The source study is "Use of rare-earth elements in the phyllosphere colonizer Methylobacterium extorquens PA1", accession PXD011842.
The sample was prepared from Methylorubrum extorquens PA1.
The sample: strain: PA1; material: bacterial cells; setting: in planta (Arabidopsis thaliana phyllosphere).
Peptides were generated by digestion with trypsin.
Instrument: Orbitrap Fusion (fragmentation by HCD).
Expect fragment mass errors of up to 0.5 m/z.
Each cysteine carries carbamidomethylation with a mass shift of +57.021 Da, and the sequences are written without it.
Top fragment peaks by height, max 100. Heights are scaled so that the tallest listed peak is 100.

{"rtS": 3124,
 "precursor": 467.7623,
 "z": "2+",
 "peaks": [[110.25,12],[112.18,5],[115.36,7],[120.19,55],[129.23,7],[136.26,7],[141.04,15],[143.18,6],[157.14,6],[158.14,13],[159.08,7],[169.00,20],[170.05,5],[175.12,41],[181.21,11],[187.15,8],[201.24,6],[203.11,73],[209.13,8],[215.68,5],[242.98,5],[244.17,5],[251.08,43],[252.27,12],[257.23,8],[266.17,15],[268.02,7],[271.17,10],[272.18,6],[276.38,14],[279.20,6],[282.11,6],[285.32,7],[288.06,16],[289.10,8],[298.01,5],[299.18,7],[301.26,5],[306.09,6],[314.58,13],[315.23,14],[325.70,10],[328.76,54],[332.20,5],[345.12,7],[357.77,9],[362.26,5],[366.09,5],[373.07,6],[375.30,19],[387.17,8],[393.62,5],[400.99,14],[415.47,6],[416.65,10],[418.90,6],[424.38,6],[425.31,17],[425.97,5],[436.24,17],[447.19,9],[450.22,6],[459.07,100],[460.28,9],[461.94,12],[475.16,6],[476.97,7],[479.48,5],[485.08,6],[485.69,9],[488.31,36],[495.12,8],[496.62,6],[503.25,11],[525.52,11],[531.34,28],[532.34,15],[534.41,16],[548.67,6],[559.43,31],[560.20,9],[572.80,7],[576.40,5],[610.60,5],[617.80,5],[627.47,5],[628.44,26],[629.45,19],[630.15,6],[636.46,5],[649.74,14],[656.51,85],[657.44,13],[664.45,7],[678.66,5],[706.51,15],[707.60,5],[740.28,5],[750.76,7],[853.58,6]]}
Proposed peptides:
* FMPALVTR (confident, 99%)
Calculated monoisotopic mass: 933.5106 Da | Error: -0.6 ppm | Intensity explained: 34% | Bond coverage: 5 of 7 | Precursor neutral mass: 933.510 Da | Residues whose order the peaks leave open: F1-M2, V6-T7
Labelled peaks: {"y1-H2O": 157.14, "y1-NH3": 158.14, "y1": 175.12, "a2": 251.08, "b2": 279.20, "y6++": 328.76, "y3": 375.30, "b4": 447.19, "parent-H2O++": 459.07, "y4": 488.31, "y5": 559.43, "y6": 656.51, "y6 isotope": 657.44}